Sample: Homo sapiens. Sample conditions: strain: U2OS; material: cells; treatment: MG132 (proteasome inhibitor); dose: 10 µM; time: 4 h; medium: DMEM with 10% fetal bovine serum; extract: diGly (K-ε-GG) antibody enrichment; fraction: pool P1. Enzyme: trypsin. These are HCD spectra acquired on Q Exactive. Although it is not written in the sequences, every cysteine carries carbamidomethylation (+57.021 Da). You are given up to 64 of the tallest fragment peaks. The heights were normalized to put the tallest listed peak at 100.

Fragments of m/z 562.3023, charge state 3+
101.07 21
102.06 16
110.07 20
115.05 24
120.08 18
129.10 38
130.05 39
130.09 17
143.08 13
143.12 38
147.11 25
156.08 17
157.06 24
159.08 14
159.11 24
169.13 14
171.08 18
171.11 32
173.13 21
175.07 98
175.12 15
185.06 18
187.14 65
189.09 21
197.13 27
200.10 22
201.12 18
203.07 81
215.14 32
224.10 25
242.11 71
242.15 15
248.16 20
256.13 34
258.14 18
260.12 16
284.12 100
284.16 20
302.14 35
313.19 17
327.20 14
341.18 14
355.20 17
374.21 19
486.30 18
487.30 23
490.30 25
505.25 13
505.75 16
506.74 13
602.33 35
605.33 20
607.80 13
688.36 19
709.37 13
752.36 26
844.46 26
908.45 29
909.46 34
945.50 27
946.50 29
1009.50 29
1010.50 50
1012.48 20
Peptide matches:
1. QLAQLSEAK(gg)DLQAR [good, 90%]
PTMs: a diglycine remnant of ubiquitin on K9
Calculated monoisotopic mass: 1683.8904 Da
Precursor mass error: -3.2 ppm
Matched intensity: 11%
Protein: Zinc finger protein SNAI1 (SNAI1, O95863)
Residues: 138-151
Neutral mass: 1683.885 Da
Residues the ladder does not order: Q1-L2, Q4-A8, Q12-A13
Peak assignments: 101.07 -> a1; 102.06 -> immonium E; 175.12 -> y1; 242.15 -> b2; 313.19 -> b3; 374.21 -> y3; 487.30 -> y4; 602.33 -> y5; 844.46 -> y6